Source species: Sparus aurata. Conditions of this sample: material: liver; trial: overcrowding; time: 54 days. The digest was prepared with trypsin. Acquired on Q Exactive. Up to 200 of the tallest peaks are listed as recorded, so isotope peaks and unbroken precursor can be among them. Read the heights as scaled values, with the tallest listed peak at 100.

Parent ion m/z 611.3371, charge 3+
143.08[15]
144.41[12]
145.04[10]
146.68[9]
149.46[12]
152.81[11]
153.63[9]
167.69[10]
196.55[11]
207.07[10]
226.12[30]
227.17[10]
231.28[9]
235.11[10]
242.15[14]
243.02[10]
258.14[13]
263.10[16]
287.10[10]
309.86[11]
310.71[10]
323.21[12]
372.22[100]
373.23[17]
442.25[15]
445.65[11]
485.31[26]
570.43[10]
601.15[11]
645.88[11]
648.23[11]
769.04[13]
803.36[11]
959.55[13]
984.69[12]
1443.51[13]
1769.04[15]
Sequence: AAVAGGTTMILDFVIPQK, 0.90
PTMs: none
Calculated mass: 1830.9914 Da
Matched intensity: 36%
Organism: Sparus aurata
Observed mass: 1830.989 Da
Stretches of unproven order: A4-I10, L11-V14, P16-K18
Interpreted peaks: 143.08 is b2; 242.15 is b3; 258.14 is y2-NH3; 372.22 is y3; 373.23 is y3 iso1; 485.31 is y4; 959.55 is y8